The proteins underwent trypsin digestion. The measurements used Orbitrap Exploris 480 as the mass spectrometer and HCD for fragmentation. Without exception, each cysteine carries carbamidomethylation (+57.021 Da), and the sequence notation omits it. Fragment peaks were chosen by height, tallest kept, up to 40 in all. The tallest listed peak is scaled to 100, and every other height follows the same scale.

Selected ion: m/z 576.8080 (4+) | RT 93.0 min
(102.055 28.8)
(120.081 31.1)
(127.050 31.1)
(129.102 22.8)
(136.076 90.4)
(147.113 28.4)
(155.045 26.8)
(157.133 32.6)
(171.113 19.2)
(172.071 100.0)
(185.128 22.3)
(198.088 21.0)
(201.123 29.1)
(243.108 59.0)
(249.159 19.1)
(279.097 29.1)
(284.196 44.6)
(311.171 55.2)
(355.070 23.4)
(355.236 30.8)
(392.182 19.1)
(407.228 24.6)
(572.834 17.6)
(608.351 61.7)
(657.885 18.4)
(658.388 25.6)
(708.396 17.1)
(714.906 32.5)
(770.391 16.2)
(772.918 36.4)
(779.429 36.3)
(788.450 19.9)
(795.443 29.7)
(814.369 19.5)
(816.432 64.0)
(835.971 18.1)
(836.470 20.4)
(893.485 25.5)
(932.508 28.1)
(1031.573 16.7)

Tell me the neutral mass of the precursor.
2303.203 Da, where the mass equals 4 times (m/z − 1.00728).

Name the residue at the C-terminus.
K, that is, lysine.

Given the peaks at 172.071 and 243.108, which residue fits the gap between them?
The step is 71.037; alanine (A) has residue mass 71.037 and matches it.

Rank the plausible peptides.
GNALYDIENVAIVHHVNNALK
Chance of being right: 0.99

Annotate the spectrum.
147.113 = y1+, 658.388 = y6+, 795.443 = y7+, 932.508 = y8+, 1031.573 = y9+, 572.834 = y10++, 608.351 = y11++, 657.885 = y12++, 714.906 = y13++, 779.429 = y14++, 835.971 = y15++, 893.485 = y16++, 172.071 = b2+, 243.108 = b3+, 129.102 = y1-H2O+, 155.045 = b2-NH3+, 157.133 = internal-AL-CO, 171.113 = internal-VA, 185.128 = internal-AL, 279.097 = internal-YD, 284.196 = internal-VAI, 392.182 = internal-LYD, 102.055 = E immonium, 136.076 = Y immonium, 836.470 = y15++ M+1

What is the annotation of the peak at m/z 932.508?
The annotation at m/z 932.508 is y8+, which stands for the last 8 residues (HHVNNALK), charge 1+.